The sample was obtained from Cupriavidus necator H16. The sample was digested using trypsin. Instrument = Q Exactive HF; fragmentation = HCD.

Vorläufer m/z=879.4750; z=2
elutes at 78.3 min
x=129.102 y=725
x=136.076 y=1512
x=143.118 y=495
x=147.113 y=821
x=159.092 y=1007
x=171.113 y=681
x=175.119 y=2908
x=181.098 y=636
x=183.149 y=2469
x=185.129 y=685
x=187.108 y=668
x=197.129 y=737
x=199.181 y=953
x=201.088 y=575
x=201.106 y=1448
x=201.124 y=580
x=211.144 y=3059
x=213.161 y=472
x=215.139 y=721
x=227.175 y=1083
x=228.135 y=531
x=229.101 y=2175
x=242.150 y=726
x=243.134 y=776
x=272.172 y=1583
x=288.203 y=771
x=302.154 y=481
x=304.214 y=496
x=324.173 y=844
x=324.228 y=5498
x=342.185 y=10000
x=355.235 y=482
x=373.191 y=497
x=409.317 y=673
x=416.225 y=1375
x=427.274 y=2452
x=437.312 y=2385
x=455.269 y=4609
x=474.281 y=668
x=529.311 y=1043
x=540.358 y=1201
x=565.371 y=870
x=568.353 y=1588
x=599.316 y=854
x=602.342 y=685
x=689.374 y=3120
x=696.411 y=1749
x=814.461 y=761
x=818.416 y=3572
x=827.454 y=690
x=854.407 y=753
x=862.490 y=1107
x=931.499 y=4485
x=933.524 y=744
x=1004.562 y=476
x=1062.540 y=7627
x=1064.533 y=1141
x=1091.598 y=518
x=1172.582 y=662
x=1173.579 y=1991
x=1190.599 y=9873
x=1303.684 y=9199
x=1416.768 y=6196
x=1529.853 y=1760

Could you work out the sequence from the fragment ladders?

At charge 2+, a precursor m/z of 879.4750 gives a neutral mass of 1756.935 Da.

We read the y series from the C-terminus, starting from water plus a proton (19.018):
y1 175.119: +156.101 = R
y2 288.203: +113.084 = L/I
y3 474.281: +186.078 = W
y4 602.342: +128.061 = Q
y5 689.374: +87.032 = S
y6 818.416: +129.042 = E
y7 931.499: +113.083 = L/I
y8 1062.540: +131.041 = M
y9 1190.599: +128.059 = Q
y10 1303.684: +113.085 = L/I
y11 1416.768: +113.084 = L/I
y12 1529.853: +113.085 = L/I
Spacing between the final y ion and MH+: 228.09 = a mass that would fit M + P, or N + N

With a proton (1.007) as the starting point, the b ladder from the N-terminus reads:
b2 229.101: +228.094 = a mass that would fit D + L/I, or E + V, or M + P, or N + N
b3 342.185: +113.084 = L/I
b4 455.269: +113.084 = L/I
b5 568.353: +113.084 = L/I
b6 696.411: +128.058 = Q
b7 827.454: +131.043 = M

Combined: [228.094]LLLQMLESQWLR. These steps give only the mass of each gap. Read L as L or I.

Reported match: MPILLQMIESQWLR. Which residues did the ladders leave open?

- MP: calculated 228.093, observed 228.094
Its calculated mass is 1756.937 Da, and the precursor gives 1756.935.

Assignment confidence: very high
Peak assignments: b3 (342.185); y9 (1190.599); y10 (1303.684); y8 (1062.540); y11 (1416.768); int. PIL (324.228); b4 (455.269); y7 (931.499); y6 (818.416); y5 (689.374); int. PI (211.144); y1 (175.119); int. PI-28 (183.149); a4 (427.274); int. PILL (437.312); b2 (229.101); y9-17 (1173.579); y12 (1529.853); b6 (696.411); b5 (568.353); a2 (201.106); a5 (540.358); int. IL (227.175); imm. W (159.092); int. IL-28 (199.181); int. PILLQ (565.371); b3-18 (324.173); int. IE (243.134); y2 (288.203); int. LQ (242.150); int. IE-28 (215.139); b7 (827.454); y4 (602.342); y3 (474.281); y9-18 (1172.582); int. LQM (373.191); int. LLQ (355.235)